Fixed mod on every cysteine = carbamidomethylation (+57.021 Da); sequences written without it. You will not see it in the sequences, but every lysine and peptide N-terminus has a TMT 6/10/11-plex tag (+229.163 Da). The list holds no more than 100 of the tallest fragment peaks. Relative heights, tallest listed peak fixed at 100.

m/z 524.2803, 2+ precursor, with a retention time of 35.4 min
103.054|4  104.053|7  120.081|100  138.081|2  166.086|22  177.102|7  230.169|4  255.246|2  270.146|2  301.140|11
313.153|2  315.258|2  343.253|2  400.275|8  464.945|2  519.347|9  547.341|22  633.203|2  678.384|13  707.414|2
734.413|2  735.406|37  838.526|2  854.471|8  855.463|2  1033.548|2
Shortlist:
1. LGFMGFF [high]
Modifications: only the fixed ones; Theoretical neutral mass: 1046.5462 Da; Intensity explained: 83%; Bonds covered: 6 of 6; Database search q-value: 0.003; Stretches of unproven order: none
Fragment matches: 104.05 imm M, 120.08 imm F, 166.09 y1, 230.17 cleaved tag, 313.15 y2, 315.26 a1, 343.25 b1, 400.28 b2, 519.35 a3, 547.34 b3, 678.38 b4, 707.41 a5, 735.41 b5

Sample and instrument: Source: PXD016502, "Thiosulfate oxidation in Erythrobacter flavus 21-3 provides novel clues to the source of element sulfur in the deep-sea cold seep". The analysed material came from Qipengyuania flava. Sample details: strain: 21-3; genome: CP032228; material: cells; genotype: wild type; medium: 2216E marine broth in artificial seawater. The proteins were cleaved with trypsin. Run on Q Exactive Plus, fragmented with HCD.